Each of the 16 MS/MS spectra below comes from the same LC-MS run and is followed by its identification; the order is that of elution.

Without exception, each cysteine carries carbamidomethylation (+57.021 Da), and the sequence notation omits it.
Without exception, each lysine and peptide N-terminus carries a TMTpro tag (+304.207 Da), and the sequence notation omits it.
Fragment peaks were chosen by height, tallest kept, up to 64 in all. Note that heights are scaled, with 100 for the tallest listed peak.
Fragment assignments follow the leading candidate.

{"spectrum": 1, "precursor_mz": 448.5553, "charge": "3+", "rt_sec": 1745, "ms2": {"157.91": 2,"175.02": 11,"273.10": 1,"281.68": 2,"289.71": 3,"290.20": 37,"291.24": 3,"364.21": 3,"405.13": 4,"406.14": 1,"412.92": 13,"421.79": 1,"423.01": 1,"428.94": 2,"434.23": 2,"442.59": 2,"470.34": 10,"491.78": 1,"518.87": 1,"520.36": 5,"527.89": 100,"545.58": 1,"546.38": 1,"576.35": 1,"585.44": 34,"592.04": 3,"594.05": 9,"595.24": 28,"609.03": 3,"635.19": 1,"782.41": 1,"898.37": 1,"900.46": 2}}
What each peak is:
ion	m/z
y1	175.02
y2	290.20
y3	405.13
y4	520.36
y5	635.19
b2(2+)	281.68
b4(2+)	412.92
b6(2+)	527.89
b7(2+)	585.44
Match: TRFDDDDR
Match probability: 0.99
Not ruled out: none found
Modifications: only the fixed ones | Chemical formula: C49[13C]7H87N15[15N]2O21 | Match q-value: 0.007

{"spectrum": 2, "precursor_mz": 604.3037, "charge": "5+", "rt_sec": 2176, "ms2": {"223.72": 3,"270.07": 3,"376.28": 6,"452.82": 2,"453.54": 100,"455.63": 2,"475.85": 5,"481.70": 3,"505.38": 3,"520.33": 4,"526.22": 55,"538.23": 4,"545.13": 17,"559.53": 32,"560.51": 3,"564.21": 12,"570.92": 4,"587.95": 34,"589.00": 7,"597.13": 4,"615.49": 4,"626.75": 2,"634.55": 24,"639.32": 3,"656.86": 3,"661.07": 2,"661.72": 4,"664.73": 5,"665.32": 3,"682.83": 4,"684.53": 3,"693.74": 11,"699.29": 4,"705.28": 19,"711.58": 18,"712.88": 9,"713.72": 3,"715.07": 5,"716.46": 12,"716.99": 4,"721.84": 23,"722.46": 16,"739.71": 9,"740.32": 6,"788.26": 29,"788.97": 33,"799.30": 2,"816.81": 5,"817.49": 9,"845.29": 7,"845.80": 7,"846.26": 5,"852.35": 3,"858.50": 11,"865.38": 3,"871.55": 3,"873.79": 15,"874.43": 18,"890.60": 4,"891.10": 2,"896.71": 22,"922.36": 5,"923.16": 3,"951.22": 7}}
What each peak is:
ion	m/z
y12(2+)	682.83
y13(2+)	711.58
y14(2+)	739.71
y15(2+)	788.26
y15(3+)	526.22
y16(2+)	816.81
y16(3+)	545.13
y17(3+)	564.21
y18(2+)	873.79
y19(2+)	922.36
y20(3+)	634.55
y22(3+)	705.28
b1	376.28
b3(2+)	453.54
b5(2+)	559.53
b6(2+)	587.95
b9(2+)	693.74
b10(2+)	721.84
b22(3+)	858.50
b23(3+)	896.71
Match: APKPDGPGGGPGGSHMGGNYGDDRR
Match probability: 0.99
Not ruled out: none found
Modifications: only the fixed ones | Chemical formula: C114[13C]14H199N37[15N]4O41S | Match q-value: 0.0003

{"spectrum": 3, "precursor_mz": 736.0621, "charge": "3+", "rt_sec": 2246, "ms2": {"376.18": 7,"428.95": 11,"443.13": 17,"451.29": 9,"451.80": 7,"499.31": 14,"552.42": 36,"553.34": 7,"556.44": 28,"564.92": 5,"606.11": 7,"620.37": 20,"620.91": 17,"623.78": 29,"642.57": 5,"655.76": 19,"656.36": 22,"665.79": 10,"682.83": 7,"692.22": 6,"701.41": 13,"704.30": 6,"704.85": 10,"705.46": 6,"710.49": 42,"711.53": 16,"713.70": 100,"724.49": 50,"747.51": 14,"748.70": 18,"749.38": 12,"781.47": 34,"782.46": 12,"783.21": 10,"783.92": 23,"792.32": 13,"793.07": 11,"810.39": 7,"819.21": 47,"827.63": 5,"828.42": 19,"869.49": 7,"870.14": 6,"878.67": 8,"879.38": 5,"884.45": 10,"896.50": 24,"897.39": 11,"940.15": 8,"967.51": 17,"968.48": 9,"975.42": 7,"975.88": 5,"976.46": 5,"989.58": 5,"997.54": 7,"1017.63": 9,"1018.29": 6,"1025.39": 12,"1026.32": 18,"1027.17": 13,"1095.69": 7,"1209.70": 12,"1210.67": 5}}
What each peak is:
ion	m/z
y1	451.29
y2	552.42
y4	710.49
y5	781.47
y6	896.50
y7	967.51
y8	1095.69
y9	1209.70
b1	376.18
b4	747.51
b5	884.45
b6	997.54
b6(2+)	499.31
b7(2+)	556.44
b8(2+)	620.37
b9(2+)	655.76
b10(2+)	713.70
b12(2+)	792.32
b13-18(2+)	819.21
b14-18(2+)	869.49
y2 isotope	553.34
y4 isotope	711.53
y5 isotope	782.46
y6 isotope	897.39
y7 isotope	968.48
y9 isotope	1210.67
Match: AQQDHLNQADASATK
Match probability: 0.99
Not ruled out: none found
Modifications: only the fixed ones | Chemical formula: C80[13C]14H154N24[15N]4O32 | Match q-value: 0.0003

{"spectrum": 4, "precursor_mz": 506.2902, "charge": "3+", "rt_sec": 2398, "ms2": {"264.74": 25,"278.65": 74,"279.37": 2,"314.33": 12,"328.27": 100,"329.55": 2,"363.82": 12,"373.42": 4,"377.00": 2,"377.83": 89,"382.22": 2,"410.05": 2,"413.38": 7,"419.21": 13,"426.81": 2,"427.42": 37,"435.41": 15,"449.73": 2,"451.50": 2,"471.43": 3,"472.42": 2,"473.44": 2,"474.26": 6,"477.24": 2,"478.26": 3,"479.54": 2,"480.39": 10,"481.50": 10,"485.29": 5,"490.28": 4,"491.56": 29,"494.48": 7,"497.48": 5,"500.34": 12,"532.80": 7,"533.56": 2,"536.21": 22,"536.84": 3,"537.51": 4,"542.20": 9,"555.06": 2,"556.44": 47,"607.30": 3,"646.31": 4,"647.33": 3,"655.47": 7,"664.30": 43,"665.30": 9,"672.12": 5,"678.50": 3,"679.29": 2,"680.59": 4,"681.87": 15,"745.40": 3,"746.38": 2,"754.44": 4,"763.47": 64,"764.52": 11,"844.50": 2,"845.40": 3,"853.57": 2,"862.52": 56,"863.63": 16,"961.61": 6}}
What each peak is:
ion	m/z
y3	435.41
y4	536.21
y5	664.30
y6	763.47
y6(2+)	382.22
y7	862.52
y8	961.61
y8(2+)	481.50
b2	419.21
b3	556.44
b3(2+)	278.65
b4	655.47
b4(2+)	328.27
b5	754.44
b5(2+)	377.83
b6	853.57
b6(2+)	427.42
b7(2+)	491.56
b8(2+)	542.20
b10(2+)	672.12
parent-18(3+)	500.34
y5 isotope	665.30
y6 isotope	764.52
y7 isotope	863.63
Match: GGHVVVQTPYR
Match probability: 0.99
Not ruled out: none found
Modifications: only the fixed ones | Chemical formula: C62[13C]7H110N18[15N]2O18 | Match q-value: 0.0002

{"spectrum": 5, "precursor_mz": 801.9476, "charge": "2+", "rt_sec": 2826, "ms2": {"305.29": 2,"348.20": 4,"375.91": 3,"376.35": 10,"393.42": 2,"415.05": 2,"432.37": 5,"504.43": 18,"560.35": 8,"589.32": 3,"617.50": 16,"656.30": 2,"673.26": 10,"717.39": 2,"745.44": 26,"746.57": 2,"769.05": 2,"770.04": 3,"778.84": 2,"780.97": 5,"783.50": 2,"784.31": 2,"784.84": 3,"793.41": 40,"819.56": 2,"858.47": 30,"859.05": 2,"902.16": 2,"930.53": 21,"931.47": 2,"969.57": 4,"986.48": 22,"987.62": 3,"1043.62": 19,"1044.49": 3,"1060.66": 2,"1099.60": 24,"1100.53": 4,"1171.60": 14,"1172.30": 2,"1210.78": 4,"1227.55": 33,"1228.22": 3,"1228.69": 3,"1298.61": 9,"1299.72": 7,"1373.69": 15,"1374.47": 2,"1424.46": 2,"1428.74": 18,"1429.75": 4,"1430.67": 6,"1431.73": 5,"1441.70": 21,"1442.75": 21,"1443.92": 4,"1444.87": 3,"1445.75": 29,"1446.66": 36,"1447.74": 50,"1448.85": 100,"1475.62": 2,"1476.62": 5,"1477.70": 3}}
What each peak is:
ion	m/z
y3	432.37
y4	560.35
y5	673.26
y7	858.47
y8	986.48
y9	1099.60
y10	1227.55
b1	376.35
b2	504.43
b3	617.50
b4	745.44
b6	930.53
b7	1043.62
b8	1171.60
b9	1299.72
b10	1428.74
y5-17	656.30
y8-17	969.57
a1	348.20
a3	589.32
parent-18(2+)	793.41
b4 isotope	746.57
b6 isotope	931.47
y8 isotope	987.62
b7 isotope	1044.49
y9 isotope	1100.53
b10 isotope	1429.75
Match: AQLQGQLQQER
Match probability: 0.99
Not ruled out: none found
Modifications: only the fixed ones | Chemical formula: C61[13C]7H116N20[15N]2O22 | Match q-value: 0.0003

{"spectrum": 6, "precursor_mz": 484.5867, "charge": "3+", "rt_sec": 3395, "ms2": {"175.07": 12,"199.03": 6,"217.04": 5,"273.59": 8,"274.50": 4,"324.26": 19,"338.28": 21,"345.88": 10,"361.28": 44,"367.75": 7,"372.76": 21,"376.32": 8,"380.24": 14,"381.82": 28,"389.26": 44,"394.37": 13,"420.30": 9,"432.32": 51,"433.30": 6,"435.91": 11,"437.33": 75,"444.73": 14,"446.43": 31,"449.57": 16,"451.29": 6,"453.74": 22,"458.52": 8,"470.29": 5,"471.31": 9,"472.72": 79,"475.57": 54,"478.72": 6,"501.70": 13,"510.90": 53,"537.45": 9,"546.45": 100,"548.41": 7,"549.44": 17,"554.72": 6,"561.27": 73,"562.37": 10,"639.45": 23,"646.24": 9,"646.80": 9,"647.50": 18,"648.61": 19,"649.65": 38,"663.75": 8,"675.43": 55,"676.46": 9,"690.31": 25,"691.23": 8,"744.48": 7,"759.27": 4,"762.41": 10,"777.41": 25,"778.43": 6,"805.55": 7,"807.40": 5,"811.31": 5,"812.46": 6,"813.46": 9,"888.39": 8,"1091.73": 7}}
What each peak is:
ion	m/z
y1	175.07
y2	361.28
y3	432.32
y4	561.27
y5	690.31
y5(2+)	345.88
y6	777.41
y6(2+)	389.26
y7(2+)	453.74
b1	376.32
b4	675.43
b4(2+)	338.28
b5	762.41
b5(2+)	381.82
b6(2+)	446.43
b7(2+)	510.90
b8	1091.73
b9(2+)	639.45
y6-18(2+)	380.24
y7-18	888.39
y7-18(2+)	444.73
b5-18	744.48
b5-18(2+)	372.76
b6-18(2+)	437.33
b8-18(2+)	537.45
a4	647.50
b3 or b8(2+)	546.45
parent-18(3+)	478.72
y3 isotope	433.30
y4 isotope	562.37
b4 isotope	676.46
y5 isotope	691.23
y6 isotope	778.43
Match: AVAESEEAWR
Match probability: 0.99
Not ruled out: none found
Modifications: only the fixed ones | Chemical formula: C57[13C]7H99N15[15N]2O21 | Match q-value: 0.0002

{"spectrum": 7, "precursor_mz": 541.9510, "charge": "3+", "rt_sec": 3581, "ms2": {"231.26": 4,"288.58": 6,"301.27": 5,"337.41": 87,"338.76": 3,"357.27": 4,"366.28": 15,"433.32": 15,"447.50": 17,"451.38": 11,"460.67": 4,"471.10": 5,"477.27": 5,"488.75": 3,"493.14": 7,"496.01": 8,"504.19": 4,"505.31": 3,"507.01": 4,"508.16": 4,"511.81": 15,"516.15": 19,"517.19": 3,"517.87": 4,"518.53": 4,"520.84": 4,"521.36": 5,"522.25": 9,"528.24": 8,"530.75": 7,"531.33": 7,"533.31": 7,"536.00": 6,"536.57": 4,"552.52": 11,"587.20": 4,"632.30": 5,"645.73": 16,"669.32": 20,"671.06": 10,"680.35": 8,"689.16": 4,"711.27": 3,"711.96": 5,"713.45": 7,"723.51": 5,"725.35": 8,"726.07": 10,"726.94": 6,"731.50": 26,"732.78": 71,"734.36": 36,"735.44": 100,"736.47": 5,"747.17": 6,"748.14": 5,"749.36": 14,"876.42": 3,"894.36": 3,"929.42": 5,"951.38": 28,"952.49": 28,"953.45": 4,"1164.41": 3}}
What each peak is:
ion	m/z
y3	521.36
y5	731.50
y5(2+)	366.28
y6	894.36
y7	951.38
b3(2+)	337.41
b5(2+)	447.50
b6(2+)	496.01
b7(2+)	552.52
b8(2+)	645.73
b9(2+)	725.35
y3-17	504.19
a1	433.32
Match: RPDGYPIWCR
Match probability: 0.99
Not ruled out: none found
Modifications: only the fixed ones | Chemical formula: C67[13C]7H111N19[15N]2O18S | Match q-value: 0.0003

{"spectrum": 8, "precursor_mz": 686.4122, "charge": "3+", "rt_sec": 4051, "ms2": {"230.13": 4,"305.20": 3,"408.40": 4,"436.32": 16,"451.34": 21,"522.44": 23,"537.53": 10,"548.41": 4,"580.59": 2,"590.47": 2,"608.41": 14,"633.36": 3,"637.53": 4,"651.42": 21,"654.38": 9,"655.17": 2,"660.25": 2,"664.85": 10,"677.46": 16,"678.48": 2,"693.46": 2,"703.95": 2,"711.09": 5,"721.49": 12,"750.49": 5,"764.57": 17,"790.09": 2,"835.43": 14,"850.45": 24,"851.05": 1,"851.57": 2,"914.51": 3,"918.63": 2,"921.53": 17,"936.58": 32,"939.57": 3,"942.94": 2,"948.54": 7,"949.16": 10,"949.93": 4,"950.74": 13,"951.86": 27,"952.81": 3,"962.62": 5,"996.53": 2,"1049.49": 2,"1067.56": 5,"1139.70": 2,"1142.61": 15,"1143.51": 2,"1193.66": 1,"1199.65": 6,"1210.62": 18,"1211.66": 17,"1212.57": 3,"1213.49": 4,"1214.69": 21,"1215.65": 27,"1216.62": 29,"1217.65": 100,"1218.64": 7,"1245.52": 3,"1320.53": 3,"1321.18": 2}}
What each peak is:
ion	m/z
y1	451.34
y2	637.53
y3	750.49
y5	962.62
y9	1320.53
b3	921.53
b5(2+)	548.41
b7(2+)	654.38
b8(2+)	711.09
Match: KPSSSPDLWK
Match probability: 0.90
Not ruled out: none found
Modifications: only the fixed ones | Chemical formula: C76[13C]21H156N16[15N]6O25 | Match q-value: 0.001

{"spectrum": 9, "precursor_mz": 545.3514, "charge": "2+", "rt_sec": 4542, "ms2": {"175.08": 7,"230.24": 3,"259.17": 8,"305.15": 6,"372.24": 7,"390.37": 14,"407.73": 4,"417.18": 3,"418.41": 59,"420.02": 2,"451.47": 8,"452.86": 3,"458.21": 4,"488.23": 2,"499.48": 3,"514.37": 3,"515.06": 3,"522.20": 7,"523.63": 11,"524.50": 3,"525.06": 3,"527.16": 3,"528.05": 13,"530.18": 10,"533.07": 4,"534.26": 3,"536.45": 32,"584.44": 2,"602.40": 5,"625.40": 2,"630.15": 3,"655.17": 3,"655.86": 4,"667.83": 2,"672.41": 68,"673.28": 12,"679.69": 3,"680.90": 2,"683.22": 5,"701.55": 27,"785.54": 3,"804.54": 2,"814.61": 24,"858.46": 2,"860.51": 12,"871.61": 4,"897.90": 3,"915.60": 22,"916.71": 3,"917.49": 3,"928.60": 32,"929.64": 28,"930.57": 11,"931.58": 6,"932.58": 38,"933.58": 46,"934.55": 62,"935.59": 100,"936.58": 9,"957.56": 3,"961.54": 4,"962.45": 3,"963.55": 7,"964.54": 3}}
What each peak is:
ion	m/z
y1	175.08
y6	672.41
b1	418.41
b3	602.40
b4	701.55
b5	814.61
b6	915.60
y2-17	259.17
y3-17	372.24
b3-18	584.44
a1	390.37
parent-18(2+)	536.45
y6 isotope	673.28
b6 isotope	916.71
Match: LPSVLTR
Match probability: 0.99
Not ruled out: none found
Modifications: only the fixed ones | Chemical formula: C43[13C]7H89N11[15N]2O13 | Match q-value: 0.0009

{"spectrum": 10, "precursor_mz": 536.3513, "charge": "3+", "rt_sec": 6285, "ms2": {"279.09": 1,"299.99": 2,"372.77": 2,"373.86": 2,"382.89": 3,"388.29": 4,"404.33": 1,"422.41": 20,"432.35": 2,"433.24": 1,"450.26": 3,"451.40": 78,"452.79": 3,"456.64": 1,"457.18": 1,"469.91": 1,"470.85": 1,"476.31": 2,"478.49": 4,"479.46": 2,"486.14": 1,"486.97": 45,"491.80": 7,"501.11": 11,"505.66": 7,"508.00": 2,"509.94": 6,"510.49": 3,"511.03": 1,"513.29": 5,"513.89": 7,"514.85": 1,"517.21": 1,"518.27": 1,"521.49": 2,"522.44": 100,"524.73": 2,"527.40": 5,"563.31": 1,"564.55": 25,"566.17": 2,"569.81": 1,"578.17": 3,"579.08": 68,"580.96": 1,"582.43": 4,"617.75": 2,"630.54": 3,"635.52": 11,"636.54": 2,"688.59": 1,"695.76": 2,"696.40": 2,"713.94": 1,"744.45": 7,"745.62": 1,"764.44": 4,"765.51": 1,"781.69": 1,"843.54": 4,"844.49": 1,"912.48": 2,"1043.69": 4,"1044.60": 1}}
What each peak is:
ion	m/z
y1	451.40
y2	564.55
y3	635.52
y4	764.44
y4(2+)	382.89
y5(2+)	432.35
b3	630.54
b4	744.45
b4(2+)	372.77
b5	843.54
b5(2+)	422.41
b6(2+)	486.97
b7	1043.69
b7(2+)	522.44
b8(2+)	579.08
y3 isotope	636.54
b4 isotope	745.62
y4 isotope	765.51
b5 isotope	844.49
b7 isotope	1044.60
Match: VILNVEALK
Match probability: 0.99
Not ruled out: none found
Modifications: only the fixed ones | Chemical formula: C62[13C]14H133N13[15N]4O19 | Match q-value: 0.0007

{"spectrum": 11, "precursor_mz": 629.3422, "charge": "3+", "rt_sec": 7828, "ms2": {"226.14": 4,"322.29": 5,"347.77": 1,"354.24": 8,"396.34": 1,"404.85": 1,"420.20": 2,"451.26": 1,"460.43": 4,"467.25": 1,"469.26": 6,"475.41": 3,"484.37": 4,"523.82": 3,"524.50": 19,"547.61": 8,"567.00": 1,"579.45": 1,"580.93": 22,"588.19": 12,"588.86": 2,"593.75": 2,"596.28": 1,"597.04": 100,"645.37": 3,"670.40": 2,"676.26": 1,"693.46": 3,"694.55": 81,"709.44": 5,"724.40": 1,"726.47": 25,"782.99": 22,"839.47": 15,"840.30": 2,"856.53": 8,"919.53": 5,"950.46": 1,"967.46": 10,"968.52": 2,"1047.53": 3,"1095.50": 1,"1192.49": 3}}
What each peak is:
ion	m/z
y2	322.29
y3	469.26
y5	726.47
y6	839.47
y7	967.46
y7(2+)	484.37
y9	1192.49
y9(2+)	597.04
y10(2+)	670.40
b3	694.55
b5	919.53
b5(2+)	460.43
b6	1047.53
b6(2+)	524.50
b7(2+)	580.93
b8(2+)	645.37
b10(2+)	782.99
b11(2+)	856.53
y7-18(2+)	475.41
y9-18(2+) or y9-17(2+)	588.19
y6 isotope	840.30
y7 isotope	968.52
Match: ELFPQQLEQFFR
Match probability: 0.99
Not ruled out: none found
Modifications: only the fixed ones | Chemical formula: C83[13C]7H133N19[15N]2O23 | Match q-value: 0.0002

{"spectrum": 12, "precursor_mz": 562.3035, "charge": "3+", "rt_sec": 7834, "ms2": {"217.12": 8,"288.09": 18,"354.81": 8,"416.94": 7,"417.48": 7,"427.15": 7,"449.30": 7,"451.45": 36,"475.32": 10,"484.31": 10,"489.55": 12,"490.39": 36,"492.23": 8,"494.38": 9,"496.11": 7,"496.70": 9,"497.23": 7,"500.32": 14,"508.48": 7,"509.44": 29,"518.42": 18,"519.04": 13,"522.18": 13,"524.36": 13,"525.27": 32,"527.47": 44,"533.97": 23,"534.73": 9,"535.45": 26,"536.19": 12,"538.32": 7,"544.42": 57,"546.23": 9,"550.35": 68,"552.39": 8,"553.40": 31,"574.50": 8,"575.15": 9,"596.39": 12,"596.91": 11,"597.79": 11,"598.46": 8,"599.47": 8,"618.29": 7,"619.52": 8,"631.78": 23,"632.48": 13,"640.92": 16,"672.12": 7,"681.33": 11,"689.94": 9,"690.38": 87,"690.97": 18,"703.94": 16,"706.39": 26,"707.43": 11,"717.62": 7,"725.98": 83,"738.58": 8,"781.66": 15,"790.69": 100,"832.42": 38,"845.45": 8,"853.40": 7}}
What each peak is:
ion	m/z
y5	518.42
y6	619.52
y7	706.39
y8	853.40
b2	475.32
b3	574.50
b5	832.42
b6(2+)	490.39
b7(2+)	533.97
b9(2+)	640.92
b10(2+)	690.38
b11(2+)	725.98
b12(2+)	790.69
y2-18	217.12
y5-18	500.32
b12-18(2+)	781.66
y7 isotope	707.43
Match: IGVEEFSTLVAES
Match probability: 0.90
Not ruled out: none found
Modifications: only the fixed ones | Chemical formula: C69[13C]7H122N14[15N]2O26 | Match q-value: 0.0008

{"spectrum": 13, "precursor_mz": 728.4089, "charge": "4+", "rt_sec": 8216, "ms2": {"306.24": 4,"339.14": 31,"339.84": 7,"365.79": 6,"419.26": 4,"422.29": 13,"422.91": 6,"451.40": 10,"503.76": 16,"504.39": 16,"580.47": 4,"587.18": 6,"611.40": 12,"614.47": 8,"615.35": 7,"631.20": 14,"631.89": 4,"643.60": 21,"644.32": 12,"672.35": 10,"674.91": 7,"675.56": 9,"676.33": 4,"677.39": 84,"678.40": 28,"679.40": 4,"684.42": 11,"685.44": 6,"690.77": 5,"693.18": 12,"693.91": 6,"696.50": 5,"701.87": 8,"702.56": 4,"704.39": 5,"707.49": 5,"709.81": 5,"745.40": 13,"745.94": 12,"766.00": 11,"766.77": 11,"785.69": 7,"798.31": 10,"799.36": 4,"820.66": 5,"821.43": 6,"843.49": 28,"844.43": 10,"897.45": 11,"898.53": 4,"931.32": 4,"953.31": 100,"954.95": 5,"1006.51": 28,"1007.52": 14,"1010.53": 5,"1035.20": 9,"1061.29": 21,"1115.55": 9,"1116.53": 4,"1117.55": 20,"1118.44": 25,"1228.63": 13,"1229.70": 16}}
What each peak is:
ion	m/z
y1	451.40
y2	580.47
y3	677.39
y3(2+)	339.14
y10(2+)	690.77
y15(2+)	953.31
b1	419.26
b3	631.20
b5	843.49
b6	1006.51
b11(2+)	766.00
b17(2+)	1061.29
b18(2+)	1117.55
y3 isotope	678.40
b5 isotope	844.43
b6 isotope	1007.52
Match: NPDVLYPSLNIGSFDLAIPEK
Match probability: 0.90
Not ruled out: none found
Modifications: only the fixed ones | Chemical formula: C122[13C]14H214N26[15N]4O39 | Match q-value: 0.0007

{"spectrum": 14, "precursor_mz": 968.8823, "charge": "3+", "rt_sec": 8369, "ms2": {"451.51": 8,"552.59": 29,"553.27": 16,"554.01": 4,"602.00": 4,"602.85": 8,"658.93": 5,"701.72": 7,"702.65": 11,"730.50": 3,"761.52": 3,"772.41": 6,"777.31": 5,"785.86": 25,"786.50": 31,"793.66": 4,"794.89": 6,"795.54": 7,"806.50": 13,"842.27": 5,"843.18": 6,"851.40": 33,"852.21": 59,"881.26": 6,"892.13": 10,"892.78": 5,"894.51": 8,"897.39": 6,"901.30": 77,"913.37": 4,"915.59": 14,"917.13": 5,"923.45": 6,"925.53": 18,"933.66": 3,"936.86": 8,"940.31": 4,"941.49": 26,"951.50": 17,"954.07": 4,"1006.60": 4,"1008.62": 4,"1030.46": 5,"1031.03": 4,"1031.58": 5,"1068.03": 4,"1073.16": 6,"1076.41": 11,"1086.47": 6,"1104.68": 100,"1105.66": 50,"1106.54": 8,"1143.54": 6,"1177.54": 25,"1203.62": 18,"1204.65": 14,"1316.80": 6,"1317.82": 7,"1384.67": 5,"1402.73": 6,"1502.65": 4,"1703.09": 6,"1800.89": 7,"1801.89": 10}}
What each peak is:
ion	m/z
y5	894.51
y7	1104.68
y7(2+)	553.27
y8	1203.62
y9	1316.80
y16(2+)	1031.03
b4	730.50
b7	1030.46
b8	1143.54
b11	1402.73
b12(2+)	794.89
b13(2+)	851.40
b14	1800.89
b14(2+)	901.30
b19(2+)	1177.54
y4-18	761.52
b11-18	1384.67
b12-18(2+)	785.86
b14-18(2+)	892.13
y1 or b6(2+)	451.51
y7 isotope	1105.66
y8 isotope	1204.65
Match: VVNLNGELGDSWIVPLDNLTK
Match probability: 0.99
Not ruled out: none found
Modifications: only the fixed ones | Chemical formula: C119[13C]14H216N28[15N]4O39 | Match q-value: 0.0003

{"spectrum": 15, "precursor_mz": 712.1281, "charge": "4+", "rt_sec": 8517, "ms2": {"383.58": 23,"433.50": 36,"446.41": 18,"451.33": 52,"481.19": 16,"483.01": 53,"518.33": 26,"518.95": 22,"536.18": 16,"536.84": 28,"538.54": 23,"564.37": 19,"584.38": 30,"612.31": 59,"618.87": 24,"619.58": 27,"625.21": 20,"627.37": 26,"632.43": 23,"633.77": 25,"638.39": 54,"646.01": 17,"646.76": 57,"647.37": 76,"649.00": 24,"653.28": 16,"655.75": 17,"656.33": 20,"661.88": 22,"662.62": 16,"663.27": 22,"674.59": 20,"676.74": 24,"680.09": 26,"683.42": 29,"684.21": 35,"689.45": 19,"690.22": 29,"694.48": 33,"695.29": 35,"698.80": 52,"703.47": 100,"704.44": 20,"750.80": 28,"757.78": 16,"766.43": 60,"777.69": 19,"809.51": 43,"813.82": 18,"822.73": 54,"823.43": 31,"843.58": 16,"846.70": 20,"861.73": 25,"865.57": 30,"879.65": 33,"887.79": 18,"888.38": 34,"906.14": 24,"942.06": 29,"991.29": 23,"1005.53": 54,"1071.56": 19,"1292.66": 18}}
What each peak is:
ion	m/z
y4	446.41
y6	632.43
y7	703.47
y11	1071.56
y17(2+)	906.14
y19(2+)	991.29
b3	695.29
b4	766.43
b5	865.57
b12(2+)	822.73
b13(2+)	888.38
y7 isotope	704.44
Match: FQDAVVANSFFIMPATVADATAVR
Match probability: 0.90
Not ruled out: none found
Modifications: only the fixed ones | Chemical formula: C123[13C]7H202N30[15N]2O37S | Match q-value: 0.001

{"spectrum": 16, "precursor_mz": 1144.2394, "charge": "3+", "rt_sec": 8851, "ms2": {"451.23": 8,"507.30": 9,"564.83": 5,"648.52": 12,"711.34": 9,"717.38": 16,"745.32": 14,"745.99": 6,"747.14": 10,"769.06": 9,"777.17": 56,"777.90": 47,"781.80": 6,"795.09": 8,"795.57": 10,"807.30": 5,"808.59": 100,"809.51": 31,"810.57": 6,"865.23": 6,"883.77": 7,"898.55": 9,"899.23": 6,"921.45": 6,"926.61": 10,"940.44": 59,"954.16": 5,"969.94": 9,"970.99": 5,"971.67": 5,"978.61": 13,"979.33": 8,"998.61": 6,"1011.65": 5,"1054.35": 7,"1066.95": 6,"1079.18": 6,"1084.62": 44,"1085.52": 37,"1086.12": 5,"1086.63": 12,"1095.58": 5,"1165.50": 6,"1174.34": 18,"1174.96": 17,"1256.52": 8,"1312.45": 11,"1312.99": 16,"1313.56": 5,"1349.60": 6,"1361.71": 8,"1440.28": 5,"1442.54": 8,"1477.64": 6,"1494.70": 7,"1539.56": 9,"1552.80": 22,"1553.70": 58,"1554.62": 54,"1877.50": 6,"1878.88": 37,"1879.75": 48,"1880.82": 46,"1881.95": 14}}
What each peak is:
ion	m/z
y1	451.23
y3	711.34
y4	808.59
y5	921.45
y6	978.61
y9(2+)	648.52
y11	1552.80
y11(2+)	777.17
y18(2+)	1174.34
b2	507.30
b5	898.55
b6	1084.62
b10	1553.70
b13	1878.88
b13(2+)	940.44
b20(2+)	1312.45
b4-18	717.38
b14-18(2+)	979.33
y4 isotope	809.51
b6 isotope	1085.52
b10 isotope	1554.62
b13 isotope	1879.75
Match: AMIDYWPQEDPDIPCMDAGLPFLK
Match probability: 0.99
Not ruled out: none found
Modifications: only the fixed ones | Chemical formula: C144[13C]14H238N30[15N]4O44S3 | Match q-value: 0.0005

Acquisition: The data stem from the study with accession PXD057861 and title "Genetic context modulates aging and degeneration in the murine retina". The biological material was derived from Mus musculus. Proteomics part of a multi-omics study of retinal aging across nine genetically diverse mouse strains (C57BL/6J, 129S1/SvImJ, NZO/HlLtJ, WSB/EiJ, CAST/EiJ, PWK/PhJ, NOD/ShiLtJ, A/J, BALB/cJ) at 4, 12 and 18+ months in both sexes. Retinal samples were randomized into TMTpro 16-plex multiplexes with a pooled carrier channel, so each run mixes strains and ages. Enzyme used for proteolysis: trypsin. Acquired on Orbitrap Eclipse with CID. Low-resolution MS/MS; allow 0.5 m/z on fragment masses.